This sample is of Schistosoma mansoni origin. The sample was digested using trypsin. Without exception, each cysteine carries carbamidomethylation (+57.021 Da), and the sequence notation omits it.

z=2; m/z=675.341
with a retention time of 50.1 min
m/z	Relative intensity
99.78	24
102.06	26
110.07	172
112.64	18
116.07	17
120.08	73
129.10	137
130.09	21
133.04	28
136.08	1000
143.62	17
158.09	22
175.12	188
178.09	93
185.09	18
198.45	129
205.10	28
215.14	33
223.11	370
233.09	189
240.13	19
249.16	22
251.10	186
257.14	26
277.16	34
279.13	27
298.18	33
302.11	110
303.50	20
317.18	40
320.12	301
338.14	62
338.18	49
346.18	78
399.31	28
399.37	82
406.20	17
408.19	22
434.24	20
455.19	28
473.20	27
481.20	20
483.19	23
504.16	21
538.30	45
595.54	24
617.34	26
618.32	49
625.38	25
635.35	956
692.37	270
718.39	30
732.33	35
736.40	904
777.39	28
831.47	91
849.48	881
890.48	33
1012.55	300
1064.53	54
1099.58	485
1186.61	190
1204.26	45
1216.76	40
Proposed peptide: YSSYLTPSLYR
Estimated confidence: 0.99
PTMs: none; Elemental formula: C63H92N14O19; Backbone bonds with an ion: 9 of 10; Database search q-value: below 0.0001; Protein match: Rab-18, putative (A0A3Q0KSJ8); Protein's organism: Schistosoma mansoni; Observed mass: 1348.667 Da
Peak assignments:
m/z 136.08: Y immonium
m/z 158.09: y1-NH3
m/z 175.12: y1
m/z 185.09: int. PS
m/z 215.14: int. LT
m/z 223.11: a2
m/z 233.09: b2-H2O
m/z 249.16: int. YL-CO
m/z 251.10: b2
m/z 277.16: int. YL
m/z 298.18: int. PSL
m/z 320.12: b3-H2O
m/z 338.14: b3
m/z 338.18: y2
m/z 434.24: y3-NH3
m/z 483.19: b4-H2O
m/z 538.30: y4
m/z 617.34: y5-H2O
m/z 618.32: y5-NH3
m/z 635.35: y5
m/z 718.39: y6-H2O
m/z 736.40: y6
m/z 831.47: y7-H2O
m/z 849.48: y7
m/z 1012.55: y8
m/z 1099.58: y9
m/z 1186.61: y10